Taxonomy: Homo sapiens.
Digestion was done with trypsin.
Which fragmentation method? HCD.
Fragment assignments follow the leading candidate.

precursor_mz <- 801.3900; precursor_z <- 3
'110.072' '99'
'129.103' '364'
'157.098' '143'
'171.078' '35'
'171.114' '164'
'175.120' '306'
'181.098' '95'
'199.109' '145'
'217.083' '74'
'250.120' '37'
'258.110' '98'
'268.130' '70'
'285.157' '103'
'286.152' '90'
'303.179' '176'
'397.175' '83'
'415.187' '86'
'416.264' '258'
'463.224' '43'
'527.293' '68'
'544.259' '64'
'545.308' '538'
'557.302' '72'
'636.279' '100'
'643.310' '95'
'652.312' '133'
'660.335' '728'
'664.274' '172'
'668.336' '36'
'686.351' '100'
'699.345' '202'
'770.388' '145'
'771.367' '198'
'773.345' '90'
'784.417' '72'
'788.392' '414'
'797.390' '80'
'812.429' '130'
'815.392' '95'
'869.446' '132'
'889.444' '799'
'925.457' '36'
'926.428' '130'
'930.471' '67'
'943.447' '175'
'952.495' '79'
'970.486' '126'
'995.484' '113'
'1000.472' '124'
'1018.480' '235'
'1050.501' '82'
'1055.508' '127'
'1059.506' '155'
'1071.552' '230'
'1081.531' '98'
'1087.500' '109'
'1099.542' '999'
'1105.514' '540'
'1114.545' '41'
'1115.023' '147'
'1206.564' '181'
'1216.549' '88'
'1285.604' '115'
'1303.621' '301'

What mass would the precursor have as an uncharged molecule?
Neutral mass: 2401.148 Da; formula: (m/z − 1.00728) × 3.

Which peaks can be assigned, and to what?
175.120 = y1 +R | 303.179 = y2 +Q | 416.264 = y3 +L | 545.308 = y4 +E | 660.335 = y5 +D | 788.392 = y6 +Q | 889.444 = y7 +T | 1018.480 = y8 +E | 1105.514 = y9 +S | 1206.564 = y10 +T | 1303.621 = y11 +P | 652.312 = y11 2+ | 930.471 = y16 2+ | 1059.506 = y18 2+ +EE | 157.098 = b2 +GV | 285.157 = b3 +Q | 699.345 = b6 +EER | 812.429 = b7 +L | 869.446 = b8 +G | 1099.542 = b10 +TE | 1050.501 = b19 2+ | 286.152 = y2-NH3 | 527.293 = y4-H2O | 643.310 = y5-NH3 | 770.388 = y6-H2O | 771.367 = y6-NH3 | 1000.472 = y8-H2O | 1087.500 = y9-H2O | 544.259 = y9-H2O 2+ | 1285.604 = y11-H2O | 1115.023 = y19-NH3 2+ | 268.130 = b3-NH3 | 397.175 = b4-NH3 | 952.495 = b9-H2O | 1081.531 = b10-H2O | 129.103 = a2 | 1071.552 = a10 | 171.114 = internal-LG | 181.098 = internal-PT-H2O | 199.109 = internal-PT | 217.083 = internal-SE | 258.110 = internal-QE | 415.187 = internal-EPTS

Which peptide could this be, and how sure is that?
GVQEERLGTEPTSETQDELQR, probability 99%